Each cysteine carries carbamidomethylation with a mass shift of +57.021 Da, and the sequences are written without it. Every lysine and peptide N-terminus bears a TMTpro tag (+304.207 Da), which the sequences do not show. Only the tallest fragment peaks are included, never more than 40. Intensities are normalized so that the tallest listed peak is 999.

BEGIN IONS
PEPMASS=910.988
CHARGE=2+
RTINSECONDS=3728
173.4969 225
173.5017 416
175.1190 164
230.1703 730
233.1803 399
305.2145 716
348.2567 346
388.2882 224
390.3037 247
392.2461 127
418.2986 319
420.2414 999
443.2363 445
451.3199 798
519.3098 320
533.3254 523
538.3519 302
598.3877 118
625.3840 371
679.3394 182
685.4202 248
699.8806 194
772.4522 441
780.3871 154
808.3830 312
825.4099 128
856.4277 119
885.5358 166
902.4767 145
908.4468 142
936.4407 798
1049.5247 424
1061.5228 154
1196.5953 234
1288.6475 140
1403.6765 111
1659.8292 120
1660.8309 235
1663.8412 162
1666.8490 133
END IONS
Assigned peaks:
420.2414 → b1
451.3199 → y1
936.4407 → b5
305.2145 → cleaved tag
772.4522 → y4
1049.5247 → b6
625.3840 → y3
519.3098 → b2
808.3830 → b4
538.3519 → y2
1196.5953 → b7
679.3394 → b3
885.5358 → y5
780.3871 → a4
902.4767 → p-NH3^2
908.4468 → a5
392.2461 → a1
Candidate peptides: {"DVCEQIFSSK": "99%"}
PTMs: only the fixed ones; Molecular formula: C67[13C]14H131N15[15N]4O25S; Calculated monoisotopic mass: 1819.9635 Da; Bonds covered: 9 of 9; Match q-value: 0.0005; Observed mass: 1819.961 Da; Order not shown by the fragments: none

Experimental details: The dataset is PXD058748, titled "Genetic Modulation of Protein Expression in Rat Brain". The sample material stems from Rattus norvegicus. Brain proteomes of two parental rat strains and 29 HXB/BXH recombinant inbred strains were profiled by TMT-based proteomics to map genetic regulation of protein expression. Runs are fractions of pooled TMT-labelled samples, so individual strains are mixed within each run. The enzyme used for digestion was trypsin. Instrument used: Orbitrap Fusion. Fragmentation used: HCD.